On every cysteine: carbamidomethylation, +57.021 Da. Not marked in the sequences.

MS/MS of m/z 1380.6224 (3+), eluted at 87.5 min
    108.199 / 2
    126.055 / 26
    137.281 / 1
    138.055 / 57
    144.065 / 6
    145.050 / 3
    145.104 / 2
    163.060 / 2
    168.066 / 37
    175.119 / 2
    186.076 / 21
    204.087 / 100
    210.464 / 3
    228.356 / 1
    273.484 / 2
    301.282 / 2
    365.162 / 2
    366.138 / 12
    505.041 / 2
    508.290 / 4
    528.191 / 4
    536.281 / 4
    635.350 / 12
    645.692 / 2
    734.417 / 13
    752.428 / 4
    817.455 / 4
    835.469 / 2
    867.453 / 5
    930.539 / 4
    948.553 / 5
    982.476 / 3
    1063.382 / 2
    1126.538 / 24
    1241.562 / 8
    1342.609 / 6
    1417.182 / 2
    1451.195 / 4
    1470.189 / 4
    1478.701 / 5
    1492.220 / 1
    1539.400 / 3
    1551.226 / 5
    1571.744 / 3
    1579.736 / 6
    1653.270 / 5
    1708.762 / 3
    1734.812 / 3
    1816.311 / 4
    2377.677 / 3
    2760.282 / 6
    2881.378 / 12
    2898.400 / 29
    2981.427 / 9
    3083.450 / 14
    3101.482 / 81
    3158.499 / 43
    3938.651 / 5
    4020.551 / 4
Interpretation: IIDGHVVTINETTYTDGSDDYSTLIR carrying about 1241 Da of N-glycan of unsettled composition (90%)
Measured neutral mass: 4138.845 Da
Annotation:
  204.087 oxonium HexNAc
  3101.482 Y1
  138.055 oxonium HexNAc fragment
  168.066 oxonium HexNAc-2H2O
  2898.400 Y0
  1126.538 y10
  186.076 oxonium HexNAc-H2O
  734.417 b7
  635.350 b6
  366.138 oxonium HexHexNAc
  1241.562 y11
  144.065 oxonium HexNAc fragment
  1342.609 y12
  1551.226 Y1++
  867.453 y7
  948.553 b9
  508.290 a5
  536.281 b5
  528.191 oxonium Hex2HexNAc
  752.428 y6
  817.455 b8-H2O
  930.539 b9-H2O
  982.476 y8
  175.119 y1
  835.469 b8

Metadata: Sample: Apis mellifera. Recorded for this sample: material: crude venom. The sample was digested using trypsin. MS instrument: Q Exactive HF-X.